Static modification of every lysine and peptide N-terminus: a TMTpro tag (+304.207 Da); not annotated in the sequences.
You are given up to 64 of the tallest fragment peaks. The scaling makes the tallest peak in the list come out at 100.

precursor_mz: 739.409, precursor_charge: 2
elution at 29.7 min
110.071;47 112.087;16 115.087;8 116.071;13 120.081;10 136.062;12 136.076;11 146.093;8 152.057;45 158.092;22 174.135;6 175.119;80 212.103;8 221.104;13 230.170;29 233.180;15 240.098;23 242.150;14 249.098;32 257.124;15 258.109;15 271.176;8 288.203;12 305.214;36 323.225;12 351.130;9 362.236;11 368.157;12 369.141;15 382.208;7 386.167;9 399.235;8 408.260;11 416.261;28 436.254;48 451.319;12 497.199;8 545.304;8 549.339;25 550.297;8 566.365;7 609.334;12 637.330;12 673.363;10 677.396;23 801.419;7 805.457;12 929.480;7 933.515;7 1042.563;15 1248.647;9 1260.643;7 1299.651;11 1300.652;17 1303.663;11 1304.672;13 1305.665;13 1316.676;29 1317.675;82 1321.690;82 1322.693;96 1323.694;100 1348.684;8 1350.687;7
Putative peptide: MLQQQEQLR
Conf.: 99%
Modified residues: only the fixed ones
Explained intensity: 31%
Backbone bonds with an ion: 8 of 8
From protein: Pericentriolar material 1 protein (PCM1, Q15154)
Location: 286-294
Taxon: Homo sapiens
Identified fragments: 175.119 [y1 +R], 288.203 [y2 +L], 416.261 [y3 +Q], 545.304 [y4 +E], 673.363 [y5 +Q], 801.419 [y6 +Q], 929.480 [y7 +Q], 1042.563 [y8 +L], 436.254 [b1 +M], 549.339 [b2 +L], 677.396 [b3 +Q], 805.457 [b4 +Q], 933.515 [b5 +Q], 158.092 [y1-NH3], 271.176 [y2-NH3], 399.235 [y3-NH3], 408.260 [a1], 368.157 [int QQE-H2O], 386.167 [int QQE], 112.087 [immonium R-NH3], 305.214 [whole tag]

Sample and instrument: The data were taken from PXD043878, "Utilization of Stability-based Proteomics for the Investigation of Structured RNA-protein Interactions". The sample originates from Homo sapiens. Sample details: strain: LNCaP; material: nuclear lysate. Proteins were cut into peptides with trypsin. The measurements used Orbitrap Exploris 480 as the mass spectrometer and HCD for fragmentation.